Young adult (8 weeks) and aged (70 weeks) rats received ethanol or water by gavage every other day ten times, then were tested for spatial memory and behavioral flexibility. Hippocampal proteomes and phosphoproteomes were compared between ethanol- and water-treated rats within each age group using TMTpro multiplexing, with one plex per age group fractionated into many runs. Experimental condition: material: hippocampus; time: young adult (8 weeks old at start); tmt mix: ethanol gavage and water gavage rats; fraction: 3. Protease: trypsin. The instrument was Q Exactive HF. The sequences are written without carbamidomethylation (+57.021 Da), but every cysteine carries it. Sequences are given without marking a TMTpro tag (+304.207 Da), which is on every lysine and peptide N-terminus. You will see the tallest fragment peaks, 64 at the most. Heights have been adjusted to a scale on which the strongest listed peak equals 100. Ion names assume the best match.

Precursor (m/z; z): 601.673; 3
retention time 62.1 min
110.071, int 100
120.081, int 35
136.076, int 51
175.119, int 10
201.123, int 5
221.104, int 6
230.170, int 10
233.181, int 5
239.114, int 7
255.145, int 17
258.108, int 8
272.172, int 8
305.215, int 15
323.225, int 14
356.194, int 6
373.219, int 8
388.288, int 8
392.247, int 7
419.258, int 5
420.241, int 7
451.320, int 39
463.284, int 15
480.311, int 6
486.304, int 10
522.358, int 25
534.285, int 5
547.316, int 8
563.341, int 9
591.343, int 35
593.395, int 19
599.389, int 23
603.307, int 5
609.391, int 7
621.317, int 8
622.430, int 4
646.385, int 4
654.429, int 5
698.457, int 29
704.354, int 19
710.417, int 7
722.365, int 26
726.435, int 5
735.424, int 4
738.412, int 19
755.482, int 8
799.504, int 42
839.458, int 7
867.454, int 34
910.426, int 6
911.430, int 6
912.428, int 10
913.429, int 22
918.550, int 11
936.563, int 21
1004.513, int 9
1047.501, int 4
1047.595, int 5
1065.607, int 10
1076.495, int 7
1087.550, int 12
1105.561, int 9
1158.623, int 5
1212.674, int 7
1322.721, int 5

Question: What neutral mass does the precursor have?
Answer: The value is 1801.997 Da, the product of (m/z − 1.00728) and 3.

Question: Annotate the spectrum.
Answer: 110.071 = immonium H, 799.504 = y7, 591.343 = b3, 120.081 = immonium F, 867.454 = b5, 698.457 = y6, 599.389 = y5, 936.563 = y8, 738.412 = b4, 255.145 = y2-NH3, 305.215 = whole tag, 463.284 = b2, 1087.550 = b7-H2O, 918.550 = y8-H2O, 175.119 = y1, 486.304 = y4, 1065.607 = y9, 1105.561 = b7, 1004.513 = b6, 272.172 = y2, 373.219 = y3, 839.458 = a5, 1212.674 = y10, 392.247 = b1, 239.114 = internal HT, 710.417 = a4, 221.104 = internal HT-H2O, 356.194 = y3-NH3, 1047.595 = y9-H2O, 1322.721 = y11-H2O, 201.123 = internal TV

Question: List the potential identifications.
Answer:
#1 SAQFEHTVLITPR: very strong

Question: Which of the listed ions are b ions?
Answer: b1, b2, b3, b4, b5, b6 and b7.

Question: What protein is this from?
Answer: Methionine aminopeptidase-like 1 (Predicted), isoform CRA_a (Metapl1_predicted, A6HM51), residues 100 to 112; number of other genes with the same peptide: 1.

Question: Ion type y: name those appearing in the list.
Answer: y1, y2, y3, y4, y5, y6, y7, y8, y9 and y10.